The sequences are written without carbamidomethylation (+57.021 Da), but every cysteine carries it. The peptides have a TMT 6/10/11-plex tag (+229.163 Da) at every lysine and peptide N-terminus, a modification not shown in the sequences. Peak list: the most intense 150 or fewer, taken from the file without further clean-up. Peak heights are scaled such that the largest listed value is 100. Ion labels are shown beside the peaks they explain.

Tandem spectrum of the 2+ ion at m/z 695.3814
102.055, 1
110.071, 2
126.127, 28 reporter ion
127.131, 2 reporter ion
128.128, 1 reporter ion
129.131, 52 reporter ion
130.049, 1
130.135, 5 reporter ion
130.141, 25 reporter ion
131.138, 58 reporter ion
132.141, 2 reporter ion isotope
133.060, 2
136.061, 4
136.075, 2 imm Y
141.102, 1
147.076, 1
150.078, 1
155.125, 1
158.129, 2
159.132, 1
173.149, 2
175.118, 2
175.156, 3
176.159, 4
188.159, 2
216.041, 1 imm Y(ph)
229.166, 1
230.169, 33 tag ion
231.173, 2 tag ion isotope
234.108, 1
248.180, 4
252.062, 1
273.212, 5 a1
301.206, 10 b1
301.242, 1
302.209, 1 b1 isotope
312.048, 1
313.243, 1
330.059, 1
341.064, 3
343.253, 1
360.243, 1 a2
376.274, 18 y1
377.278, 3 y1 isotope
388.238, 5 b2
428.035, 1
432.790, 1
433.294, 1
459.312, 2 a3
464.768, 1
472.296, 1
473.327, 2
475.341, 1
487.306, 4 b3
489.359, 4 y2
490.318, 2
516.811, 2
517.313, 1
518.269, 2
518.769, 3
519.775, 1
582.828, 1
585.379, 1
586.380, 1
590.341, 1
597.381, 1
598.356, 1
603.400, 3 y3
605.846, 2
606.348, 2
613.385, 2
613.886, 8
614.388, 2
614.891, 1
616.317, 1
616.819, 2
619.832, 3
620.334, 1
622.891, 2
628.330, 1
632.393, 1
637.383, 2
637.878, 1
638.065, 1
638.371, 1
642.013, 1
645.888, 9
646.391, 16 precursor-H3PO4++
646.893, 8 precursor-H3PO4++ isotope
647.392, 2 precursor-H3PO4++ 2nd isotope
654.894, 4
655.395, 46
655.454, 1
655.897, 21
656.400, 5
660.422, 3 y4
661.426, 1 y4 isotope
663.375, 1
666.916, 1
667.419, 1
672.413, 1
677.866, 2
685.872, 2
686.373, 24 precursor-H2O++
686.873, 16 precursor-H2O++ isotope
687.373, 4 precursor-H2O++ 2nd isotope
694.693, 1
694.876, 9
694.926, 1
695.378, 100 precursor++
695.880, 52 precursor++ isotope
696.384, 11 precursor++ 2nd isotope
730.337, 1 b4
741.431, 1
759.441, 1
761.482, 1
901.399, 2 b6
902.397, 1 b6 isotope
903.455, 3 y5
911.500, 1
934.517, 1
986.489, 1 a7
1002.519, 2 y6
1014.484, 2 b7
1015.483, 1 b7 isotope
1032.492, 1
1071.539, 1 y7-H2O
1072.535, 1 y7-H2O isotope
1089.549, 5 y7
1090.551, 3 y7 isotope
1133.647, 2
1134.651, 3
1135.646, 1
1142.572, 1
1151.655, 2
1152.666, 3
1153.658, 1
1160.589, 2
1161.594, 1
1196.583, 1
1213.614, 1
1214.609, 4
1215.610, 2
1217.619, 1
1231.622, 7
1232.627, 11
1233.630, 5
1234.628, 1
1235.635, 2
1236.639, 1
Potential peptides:
* ASVY(ph)GNLK (secure, 99%)
Chemical formula: C54[13C]8H103N12[15N]2O19P
Calculated monoisotopic mass: 1388.7471 Da
Explained intensity: 66%
Backbone bonds with an ion: 7 of 7
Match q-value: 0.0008
Source protein: Phosphoenolpyruvate-protein phosphotransferase (CA_C3087, Q97EM3)
Location: 379-386
Species: Clostridium acetobutylicum
Neutral mass: 1388.748 Da
Order not fixed by the main ion series: none

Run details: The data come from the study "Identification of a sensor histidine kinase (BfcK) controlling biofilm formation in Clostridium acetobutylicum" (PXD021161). Species of origin: Clostridium acetobutylicum. Experimental condition: medium: P2 fermentation medium. Enzymatic digestion was performed using trypsin. Acquisition: HCD on Q Exactive.